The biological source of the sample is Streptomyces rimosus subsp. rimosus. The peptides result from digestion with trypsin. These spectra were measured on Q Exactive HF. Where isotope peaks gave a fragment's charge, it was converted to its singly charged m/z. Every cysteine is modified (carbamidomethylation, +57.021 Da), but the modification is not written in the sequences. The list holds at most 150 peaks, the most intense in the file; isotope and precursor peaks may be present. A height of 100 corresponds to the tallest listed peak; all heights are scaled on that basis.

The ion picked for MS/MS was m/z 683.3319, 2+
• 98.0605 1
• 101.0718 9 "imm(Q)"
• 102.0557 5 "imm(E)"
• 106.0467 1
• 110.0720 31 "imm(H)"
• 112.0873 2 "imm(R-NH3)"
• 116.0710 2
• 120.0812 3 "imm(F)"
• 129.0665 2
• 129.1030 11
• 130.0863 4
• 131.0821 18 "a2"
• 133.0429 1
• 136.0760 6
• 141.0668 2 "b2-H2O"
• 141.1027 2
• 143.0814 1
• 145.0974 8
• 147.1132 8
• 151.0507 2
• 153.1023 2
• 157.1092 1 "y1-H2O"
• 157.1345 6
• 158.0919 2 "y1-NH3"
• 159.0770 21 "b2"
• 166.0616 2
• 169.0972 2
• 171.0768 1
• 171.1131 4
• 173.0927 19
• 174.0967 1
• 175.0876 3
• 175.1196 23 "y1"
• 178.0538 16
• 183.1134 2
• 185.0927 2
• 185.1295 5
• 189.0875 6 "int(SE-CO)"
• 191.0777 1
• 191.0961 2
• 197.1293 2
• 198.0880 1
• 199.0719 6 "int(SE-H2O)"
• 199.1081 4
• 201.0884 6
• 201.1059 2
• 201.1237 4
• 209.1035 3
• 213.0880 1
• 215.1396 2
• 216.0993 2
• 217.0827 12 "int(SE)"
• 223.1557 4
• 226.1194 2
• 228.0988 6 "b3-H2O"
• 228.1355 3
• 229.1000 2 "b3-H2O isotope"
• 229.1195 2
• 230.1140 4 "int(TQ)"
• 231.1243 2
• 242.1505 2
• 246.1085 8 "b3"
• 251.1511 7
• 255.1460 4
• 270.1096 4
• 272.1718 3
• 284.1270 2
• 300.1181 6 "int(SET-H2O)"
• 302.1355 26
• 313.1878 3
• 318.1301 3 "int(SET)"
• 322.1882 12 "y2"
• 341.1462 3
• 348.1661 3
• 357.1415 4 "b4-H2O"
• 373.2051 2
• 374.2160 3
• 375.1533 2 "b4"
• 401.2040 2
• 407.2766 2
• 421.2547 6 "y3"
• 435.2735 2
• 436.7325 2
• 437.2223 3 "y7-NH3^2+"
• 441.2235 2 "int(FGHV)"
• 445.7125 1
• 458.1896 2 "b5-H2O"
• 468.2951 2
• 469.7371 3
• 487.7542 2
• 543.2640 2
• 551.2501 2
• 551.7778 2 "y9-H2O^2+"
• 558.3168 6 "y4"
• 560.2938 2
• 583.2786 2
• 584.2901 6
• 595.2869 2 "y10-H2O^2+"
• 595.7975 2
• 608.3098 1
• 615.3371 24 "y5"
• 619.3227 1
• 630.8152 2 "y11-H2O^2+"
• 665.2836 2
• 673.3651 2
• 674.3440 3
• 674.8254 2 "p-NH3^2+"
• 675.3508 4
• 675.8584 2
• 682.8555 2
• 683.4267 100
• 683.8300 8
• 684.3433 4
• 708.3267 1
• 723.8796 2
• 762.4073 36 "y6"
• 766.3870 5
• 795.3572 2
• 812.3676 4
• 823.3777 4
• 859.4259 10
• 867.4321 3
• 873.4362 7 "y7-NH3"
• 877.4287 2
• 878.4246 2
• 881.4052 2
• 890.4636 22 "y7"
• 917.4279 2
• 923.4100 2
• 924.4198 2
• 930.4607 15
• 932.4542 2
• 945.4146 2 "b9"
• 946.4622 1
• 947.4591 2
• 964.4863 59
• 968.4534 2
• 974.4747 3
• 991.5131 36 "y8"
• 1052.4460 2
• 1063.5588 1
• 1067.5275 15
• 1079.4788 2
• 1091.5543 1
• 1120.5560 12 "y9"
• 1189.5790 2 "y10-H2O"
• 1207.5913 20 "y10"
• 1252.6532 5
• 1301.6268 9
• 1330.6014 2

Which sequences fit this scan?
- SASETQFGHVFR (0.99)

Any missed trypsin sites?
No site was missed.

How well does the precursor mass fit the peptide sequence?
Error +1.4 ppm vs. calculated m/z 683.3309.